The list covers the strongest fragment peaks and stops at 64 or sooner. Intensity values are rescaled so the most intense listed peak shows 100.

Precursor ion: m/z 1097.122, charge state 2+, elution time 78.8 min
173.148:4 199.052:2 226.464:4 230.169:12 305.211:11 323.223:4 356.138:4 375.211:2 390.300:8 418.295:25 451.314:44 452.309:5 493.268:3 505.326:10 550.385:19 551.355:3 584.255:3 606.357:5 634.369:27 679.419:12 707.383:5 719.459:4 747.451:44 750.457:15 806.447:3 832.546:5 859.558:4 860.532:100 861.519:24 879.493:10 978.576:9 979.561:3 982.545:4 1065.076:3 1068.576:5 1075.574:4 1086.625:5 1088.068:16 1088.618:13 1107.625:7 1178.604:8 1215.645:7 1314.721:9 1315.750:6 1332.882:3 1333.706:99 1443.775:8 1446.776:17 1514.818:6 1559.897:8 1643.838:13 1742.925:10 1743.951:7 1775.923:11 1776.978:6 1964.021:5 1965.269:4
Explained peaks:
451.314 y1
550.385 y2
679.419 y3
750.457 y4
879.493 y5
978.576 y6
1107.625 y7
1333.706 y9
1446.776 y10
1559.897 y11
1775.923 y13
418.295 b1
505.326 b2
634.369 b3
747.451 b4
860.532 b5
1086.625 b7
1215.645 b8
1314.721 b9
1443.775 b10
1514.818 b11
1643.838 b12
1742.925 b13
390.300 a1
719.459 a4
1088.618 precursor-17^2+
584.255 internal PEEVE
305.211 tag ion
Putative IDs:
#1 [+304.2071]-LSELLPEEVEAEVK[+304.2071] | 0.99
PTMs: a TMTpro tag on the N-terminus and a TMTpro tag on K14; Monoisotopic mass: 2192.2437 Da; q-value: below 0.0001; Measured neutral mass: 2192.229 Da; Order not fixed by the main ion series: P6-E7

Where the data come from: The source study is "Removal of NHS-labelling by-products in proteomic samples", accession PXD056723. The study's record names Homo sapiens and Bos taurus. Tryptic digests labelled with TMTpro, quenched/treated with Tris, hydroxylamine or methylamine (or methanol, ammonium hydroxide for protein mix, 3 h); channels pooled and phosphopeptides enriched with magnetic Zr IMAC beads; LC-MS/MS on Orbitrap Ascend. Conditions of this sample: strain: Expi293; material: cell line tryptic peptides; treatment: Tris quench. Digestion: trypsin. Fragmentation: HCD; instrument: Orbitrap Ascend.